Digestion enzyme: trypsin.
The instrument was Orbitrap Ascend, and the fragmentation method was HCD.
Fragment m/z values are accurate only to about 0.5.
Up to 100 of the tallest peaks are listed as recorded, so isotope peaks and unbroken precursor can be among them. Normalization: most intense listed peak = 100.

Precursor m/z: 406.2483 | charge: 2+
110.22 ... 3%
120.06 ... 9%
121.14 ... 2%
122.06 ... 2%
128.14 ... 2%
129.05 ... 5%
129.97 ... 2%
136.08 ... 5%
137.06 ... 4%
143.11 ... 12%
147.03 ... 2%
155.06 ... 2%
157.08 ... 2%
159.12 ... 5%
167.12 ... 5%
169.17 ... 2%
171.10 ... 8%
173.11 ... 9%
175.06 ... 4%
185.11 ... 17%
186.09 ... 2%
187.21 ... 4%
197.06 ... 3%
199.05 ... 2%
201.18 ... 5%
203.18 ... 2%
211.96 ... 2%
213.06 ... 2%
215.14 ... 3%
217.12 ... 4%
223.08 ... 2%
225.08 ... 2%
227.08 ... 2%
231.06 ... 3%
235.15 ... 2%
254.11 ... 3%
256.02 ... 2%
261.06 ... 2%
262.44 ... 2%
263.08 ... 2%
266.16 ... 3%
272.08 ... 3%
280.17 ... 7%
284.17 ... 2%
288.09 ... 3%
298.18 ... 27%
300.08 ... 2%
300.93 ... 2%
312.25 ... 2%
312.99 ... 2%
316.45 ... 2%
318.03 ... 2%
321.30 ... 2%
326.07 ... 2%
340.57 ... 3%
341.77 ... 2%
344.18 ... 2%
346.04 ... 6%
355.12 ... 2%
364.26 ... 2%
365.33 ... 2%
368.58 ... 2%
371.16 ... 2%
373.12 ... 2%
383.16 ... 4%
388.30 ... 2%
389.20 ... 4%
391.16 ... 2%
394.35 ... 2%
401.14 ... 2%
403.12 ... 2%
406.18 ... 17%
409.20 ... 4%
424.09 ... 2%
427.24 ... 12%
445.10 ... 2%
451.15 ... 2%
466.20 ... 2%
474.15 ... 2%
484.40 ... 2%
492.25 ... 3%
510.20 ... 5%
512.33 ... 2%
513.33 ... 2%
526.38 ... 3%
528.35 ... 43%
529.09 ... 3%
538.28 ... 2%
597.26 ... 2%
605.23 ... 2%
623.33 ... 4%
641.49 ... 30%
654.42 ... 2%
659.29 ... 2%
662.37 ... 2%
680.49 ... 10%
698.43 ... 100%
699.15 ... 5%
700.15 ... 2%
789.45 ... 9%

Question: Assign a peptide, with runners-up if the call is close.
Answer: LGLTEIR[Label:13C(6)15N(4)] (prob. 99%)

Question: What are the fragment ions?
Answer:
185.11 → y1
298.18 → y2
427.24 → y3
528.35 → y4
641.49 → y5
698.43 → y6
171.10 → b2
284.17 → b3
167.12 → y1-H2O
280.17 → y2-H2O
409.20 → y3-H2O
623.33 → y5-H2O
266.16 → b3-H2O
143.11 → a2